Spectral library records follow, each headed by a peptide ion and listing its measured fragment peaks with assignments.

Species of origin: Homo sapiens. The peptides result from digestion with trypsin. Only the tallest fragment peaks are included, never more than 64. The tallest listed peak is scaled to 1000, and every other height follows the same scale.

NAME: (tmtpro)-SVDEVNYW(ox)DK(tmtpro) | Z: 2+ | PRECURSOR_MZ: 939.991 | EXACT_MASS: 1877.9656
m/z         intensidad  asignación
===================================
110.072     275
120.081     75
136.076     99          immonium Y
173.150     125
175.094     56
175.119     135
176.167     39
178.174     47
222.158     42
227.103     39
230.170     744
232.177     133
235.120     36
245.077     64          DE internal
248.194     64
305.215     589         intact tag
344.146     43          VDE internal
348.258     34
362.235     41
364.252     107         a1
374.237     42
376.253     47
388.288     225
390.304     126
392.247     534         b1
418.299     216
419.259     69
451.320     1000        y1
463.321     95          a2
470.246     36
473.304     44          b2-H2O
491.315     189         b2
508.342     57
528.322     66
548.374     39
556.316     197
566.348     236         y2
583.335     34
606.342     732         b3
707.390     167         a4
735.385     648         b4
750.411     702         y3-H2O
768.421     103         y3
776.484     42
796.445     59
806.460     118         a5
834.453     305         b5
849.429     51
909.527     59
912.488     35
913.477     49          y4-H2O
920.501     77          a6
931.483     128         y4
948.496     506         b6
1045.530    103         y5
1083.566    109         a7
1111.560    124         b7
1144.599    47          y6
1273.656    37
1298.713    71
1313.638    39          b8
1428.659    58          b9
1706.844    38
1723.848    70
Conf.: fairly confident

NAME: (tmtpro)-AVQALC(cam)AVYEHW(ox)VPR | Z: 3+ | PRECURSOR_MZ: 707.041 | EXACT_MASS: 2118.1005
m/z         intensidad  asignación
===================================
101.071     136         immonium Q
110.072     351         immonium H
112.087     30          immonium R-NH3
136.076     130         immonium Y
158.096     25
175.119     167         y1
183.113     39
204.080     51          C(cam)A-CO internal
212.141     27
221.104     27
230.170     41
232.075     71          C(cam)A internal
235.144     25
238.164     40
246.677     27
249.098     44          EH-H2O internal
254.150     113
267.109     42          EH internal
272.172     324         y2
305.215     43          intact tag
317.178     26
319.194     30
331.144     56          C(cam)AV internal
340.141     111         HW(ox) internal
345.159     31          ALC(cam) internal
348.257     62          a1
371.240     114         y3
376.252     375         b1
421.198     35
430.172     63          YEH internal
439.209     49          HW(ox)V internal
447.324     36          a2
451.173     32          EHW(ox)-H2O internal
451.320     43
469.183     47          EHW(ox) internal
475.320     490         b2
492.346     81
555.304     126         y4-H2O
573.315     164         y4
575.384     47          a3
602.377     34
603.379     996         b3
632.246     61          YEHW(ox) internal
646.421     55          a4
673.413     26
674.416     1000        b4
710.374     352         y5
731.315     59
759.506     37          a5
787.500     331         b5
802.346     28
821.405     28          y6-H2O
839.416     141         y6
856.522     169
927.557     49
947.530     65          b6
1002.480    310         y7
1018.567    66          b7
1101.547    118         y8
1117.636    32          b8
1172.586    143         y9
1332.615    139         y10
1445.697    30          y11
1516.742    27          y12
Conf.: fairly confident

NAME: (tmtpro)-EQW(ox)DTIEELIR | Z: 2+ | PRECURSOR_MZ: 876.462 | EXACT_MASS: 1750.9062
m/z         intensidad  asignación
===================================
102.055     73          immonium E
110.071     134
112.087     73          immonium R-NH3
116.070     67
120.081     80
156.117     80
158.096     97
183.048     55
199.185     81
215.141     71          TI internal
229.151     49
230.170     302
232.174     58
243.134     89          IE internal
259.092     86          EE internal
271.176     152         y2-NH3
288.203     120         y2
305.215     179         intact tag
314.113     69
317.179     70
319.194     174
349.230     1000
372.177     79          IEE internal
384.261     87          y3-NH3
401.144     88
401.287     335         y3
406.262     164         a1
418.298     59
434.257     641         b1
440.225     58
451.284     58
451.319     85
473.223     65          TIEE internal
481.731     60
490.735     100
530.329     506         y4
534.322     148         a2
538.273     67
562.316     396         b2
643.271     59
659.372     128         y5
764.389     99          b3
772.315     109
772.459     94          y6
829.474     98
867.458     62          p-H2O 2+
873.503     967         y7
879.417     218         b4
962.453     147         b5-H2O
980.465     218         b5
988.530     145         y8
1093.548    55          b6
1172.594    207         y9-H2O
1190.601    137         y9
1222.591    70          b7
1300.650    56          y10-H2O
1318.665    182         y10
1351.640    84          b8
1447.700    51          b9-NH3
1522.739    50
1573.768    64
1590.781    81
1591.774    349
1596.793    548
Conf.: fairly confident